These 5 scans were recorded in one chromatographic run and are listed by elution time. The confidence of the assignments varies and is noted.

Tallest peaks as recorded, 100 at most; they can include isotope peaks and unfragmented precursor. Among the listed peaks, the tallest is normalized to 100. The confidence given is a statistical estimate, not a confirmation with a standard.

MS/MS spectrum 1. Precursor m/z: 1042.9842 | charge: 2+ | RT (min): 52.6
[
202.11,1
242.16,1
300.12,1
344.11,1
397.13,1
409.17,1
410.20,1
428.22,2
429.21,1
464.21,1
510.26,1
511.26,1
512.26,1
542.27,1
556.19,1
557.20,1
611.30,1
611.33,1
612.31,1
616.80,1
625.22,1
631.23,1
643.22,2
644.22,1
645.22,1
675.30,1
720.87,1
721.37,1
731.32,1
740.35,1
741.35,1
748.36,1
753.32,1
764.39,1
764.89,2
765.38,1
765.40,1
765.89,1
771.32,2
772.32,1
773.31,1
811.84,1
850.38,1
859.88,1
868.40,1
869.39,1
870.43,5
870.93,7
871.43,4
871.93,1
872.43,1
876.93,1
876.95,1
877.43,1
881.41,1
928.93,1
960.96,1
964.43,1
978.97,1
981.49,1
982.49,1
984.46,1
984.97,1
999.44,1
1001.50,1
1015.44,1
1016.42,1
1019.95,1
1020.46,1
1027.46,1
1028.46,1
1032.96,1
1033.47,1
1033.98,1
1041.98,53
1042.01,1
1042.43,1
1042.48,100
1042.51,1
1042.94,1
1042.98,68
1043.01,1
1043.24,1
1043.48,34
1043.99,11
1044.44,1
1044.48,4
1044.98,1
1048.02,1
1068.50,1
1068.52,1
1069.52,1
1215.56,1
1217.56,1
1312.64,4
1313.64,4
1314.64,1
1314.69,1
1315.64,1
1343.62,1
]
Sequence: DTD(+14.02)PDSKPFSLQETYEAK - low, 45%; or D(+14.02)TDPDSKPFSLQETYEAK - low, 45%
The peaks do not settle the modification site.
Ions assigned (best match):
  1042.98 p^2
  1043.48 p^2 isotope
  1043.99 p^2 2nd isotope
  870.93 y15^2 isotope
  870.43 y15^2
  1044.48 p^2 3rd isotope
  1312.64 y11
  1313.64 y11 isotope
  871.43 y15^2 2nd isotope
  428.22 int(PDSK)
  764.89 y13^2 isotope
  1314.64 y11 2nd isotope
  871.93 y15^2 3rd isotope
  981.49 y8
  764.39 y13^2
  740.35 y6
  300.12 int(PDS)
  611.30 y5
  982.49 y8 isotope
  612.31 y5 isotope
  1315.64 y11 3rd isotope
  721.37 y12^2 isotope
  1068.52 y9
  741.35 y6 isotope
  510.26 y4
  720.87 y12^2
  868.40 y7
  1217.56 b11
  765.38 y13^2 2nd isotope
  999.44 b9-H2O
  869.39 y7 isotope

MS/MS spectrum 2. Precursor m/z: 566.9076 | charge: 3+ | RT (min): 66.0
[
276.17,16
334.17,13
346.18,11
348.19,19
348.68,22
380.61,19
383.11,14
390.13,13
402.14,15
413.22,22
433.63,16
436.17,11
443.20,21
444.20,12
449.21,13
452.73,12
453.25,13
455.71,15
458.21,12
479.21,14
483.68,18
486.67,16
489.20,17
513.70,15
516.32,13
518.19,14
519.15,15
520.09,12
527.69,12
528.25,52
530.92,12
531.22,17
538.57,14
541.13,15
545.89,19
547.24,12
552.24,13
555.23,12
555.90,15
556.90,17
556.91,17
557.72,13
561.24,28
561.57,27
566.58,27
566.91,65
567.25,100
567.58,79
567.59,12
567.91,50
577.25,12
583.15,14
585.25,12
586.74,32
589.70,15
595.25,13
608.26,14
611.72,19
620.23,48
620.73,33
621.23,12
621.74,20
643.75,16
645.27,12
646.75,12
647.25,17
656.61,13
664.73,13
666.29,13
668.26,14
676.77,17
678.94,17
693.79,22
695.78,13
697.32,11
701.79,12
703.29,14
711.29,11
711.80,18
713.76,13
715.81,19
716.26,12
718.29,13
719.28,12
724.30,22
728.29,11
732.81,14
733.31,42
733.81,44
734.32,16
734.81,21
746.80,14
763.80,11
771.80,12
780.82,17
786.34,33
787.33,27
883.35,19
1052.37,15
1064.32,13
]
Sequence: SFLIWVNEEDHTR plus an iron(III) ion in place of three protons (+52.911 Da), site not determined - low, 40%
Ions assigned:
  567.25 p^3 isotope
  567.58 p^3 2nd isotope
  566.91 p^3
  528.25 y4
  567.91 p^3 3rd isotope
  561.24 p-NH3^3
  561.57 p-NH3^3 isotope
  413.22 y3
  724.30 y11-NH3^2
  348.19 b3
  276.17 y2
  1052.37 y8
  732.81 y11^2

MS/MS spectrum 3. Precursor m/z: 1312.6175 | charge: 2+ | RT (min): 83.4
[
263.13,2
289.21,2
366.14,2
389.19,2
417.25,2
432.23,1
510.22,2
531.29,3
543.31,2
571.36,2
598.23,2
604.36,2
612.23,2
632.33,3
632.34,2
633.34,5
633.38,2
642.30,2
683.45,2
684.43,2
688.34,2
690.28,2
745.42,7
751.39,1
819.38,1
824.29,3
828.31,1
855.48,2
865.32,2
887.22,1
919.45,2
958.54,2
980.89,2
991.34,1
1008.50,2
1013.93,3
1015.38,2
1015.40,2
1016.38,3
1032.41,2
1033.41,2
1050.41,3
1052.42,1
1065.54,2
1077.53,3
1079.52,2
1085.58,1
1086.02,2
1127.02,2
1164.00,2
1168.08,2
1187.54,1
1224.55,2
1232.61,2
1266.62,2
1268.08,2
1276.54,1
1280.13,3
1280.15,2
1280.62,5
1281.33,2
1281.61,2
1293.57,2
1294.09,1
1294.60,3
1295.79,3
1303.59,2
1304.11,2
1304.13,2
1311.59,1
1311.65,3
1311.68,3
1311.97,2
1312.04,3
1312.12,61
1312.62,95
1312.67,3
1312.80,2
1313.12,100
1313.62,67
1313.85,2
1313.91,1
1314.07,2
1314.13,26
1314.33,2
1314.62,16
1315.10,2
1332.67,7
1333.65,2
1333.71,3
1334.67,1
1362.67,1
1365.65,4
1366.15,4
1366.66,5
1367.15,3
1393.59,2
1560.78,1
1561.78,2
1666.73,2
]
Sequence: LNEDM(+15.99)AC(+71.04)SVAGITSDANVLTNELR with an M+1 precursor - medium, 70%
Ions assigned:
  1313.12 p^2 2nd isotope
  1312.62 p^2 isotope
  1313.62 p^2 3rd isotope
  1312.12 p^2
  1332.67 y12
  745.42 y6
  531.29 y4
  1050.41 b9
  417.25 y3
  1033.41 b9-NH3
  1303.59 p-NH3^2
  690.28 b6
  1032.41 b9-H2O
  958.54 y8
  632.34 y5

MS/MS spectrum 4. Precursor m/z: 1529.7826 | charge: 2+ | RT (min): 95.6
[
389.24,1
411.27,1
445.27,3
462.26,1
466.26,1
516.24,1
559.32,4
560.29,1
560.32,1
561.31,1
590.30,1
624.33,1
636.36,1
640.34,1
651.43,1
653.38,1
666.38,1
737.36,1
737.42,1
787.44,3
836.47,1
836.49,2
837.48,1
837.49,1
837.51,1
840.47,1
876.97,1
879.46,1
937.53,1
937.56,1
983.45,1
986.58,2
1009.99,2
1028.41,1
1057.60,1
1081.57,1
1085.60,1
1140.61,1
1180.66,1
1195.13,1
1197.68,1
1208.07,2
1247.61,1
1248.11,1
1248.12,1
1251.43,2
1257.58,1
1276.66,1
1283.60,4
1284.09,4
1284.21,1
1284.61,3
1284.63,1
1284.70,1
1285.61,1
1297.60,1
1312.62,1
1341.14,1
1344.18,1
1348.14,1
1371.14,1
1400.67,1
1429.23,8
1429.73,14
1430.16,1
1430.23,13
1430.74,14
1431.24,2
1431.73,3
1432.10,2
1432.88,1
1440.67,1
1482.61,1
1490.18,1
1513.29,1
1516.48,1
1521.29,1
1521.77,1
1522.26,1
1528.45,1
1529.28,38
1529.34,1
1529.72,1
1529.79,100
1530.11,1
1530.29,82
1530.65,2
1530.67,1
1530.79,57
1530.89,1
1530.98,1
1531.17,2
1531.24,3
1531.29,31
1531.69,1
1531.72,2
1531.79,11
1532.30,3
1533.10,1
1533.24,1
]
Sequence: TVPPAVTGITFLSGGQSEEEASINLNAINK with an M+1 precursor - low, 60%; or TVPPAVTGITFLSGGQ(+0.98)SEEEASINLNAINK - very low, 15%
Ions assigned (best match):
  1529.79 p^2 isotope
  1530.29 p^2 2nd isotope
  1530.79 p^2 3rd isotope
  1529.28 p^2
  1430.74 y28^2 3rd isotope
  1429.73 y28^2 isotope
  1430.23 y28^2 2nd isotope
  1429.23 y28^2
  559.32 y5
  445.27 y4
  836.49 b9
  986.58 y9
  837.49 b9 isotope
  466.26 b5
  1197.68 b12
  666.38 b7
  560.32 y5 isotope
  937.53 b10
  1057.60 y10

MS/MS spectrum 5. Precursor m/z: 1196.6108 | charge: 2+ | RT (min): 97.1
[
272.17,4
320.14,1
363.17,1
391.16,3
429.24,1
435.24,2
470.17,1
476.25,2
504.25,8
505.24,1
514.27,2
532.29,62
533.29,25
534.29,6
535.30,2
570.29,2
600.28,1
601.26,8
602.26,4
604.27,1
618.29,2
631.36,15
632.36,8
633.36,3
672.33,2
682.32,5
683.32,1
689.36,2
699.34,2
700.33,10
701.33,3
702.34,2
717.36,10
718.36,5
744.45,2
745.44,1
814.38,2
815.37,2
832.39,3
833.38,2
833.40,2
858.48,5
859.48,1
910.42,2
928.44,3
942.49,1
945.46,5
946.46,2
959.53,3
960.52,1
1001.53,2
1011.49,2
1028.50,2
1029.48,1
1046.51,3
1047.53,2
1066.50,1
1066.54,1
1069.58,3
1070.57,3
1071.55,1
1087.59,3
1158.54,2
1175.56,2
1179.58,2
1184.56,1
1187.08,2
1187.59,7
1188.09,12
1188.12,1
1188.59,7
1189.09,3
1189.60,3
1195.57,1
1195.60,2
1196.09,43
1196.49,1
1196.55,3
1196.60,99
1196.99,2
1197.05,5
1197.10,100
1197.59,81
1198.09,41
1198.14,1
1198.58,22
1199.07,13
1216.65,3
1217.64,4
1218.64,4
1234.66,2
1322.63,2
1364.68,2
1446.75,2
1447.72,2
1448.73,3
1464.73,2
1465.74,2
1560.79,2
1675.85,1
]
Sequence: unassigned

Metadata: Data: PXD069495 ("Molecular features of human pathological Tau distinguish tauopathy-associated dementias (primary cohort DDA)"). The sample was obtained from Homo sapiens. Recorded for this sample: material: cerebral cortex; clinical group: chronic traumatic encephalopathy; extract: sarkosyl-insoluble fraction. Enzymatic digestion was performed using trypsin. Instrument | timsTOF Pro.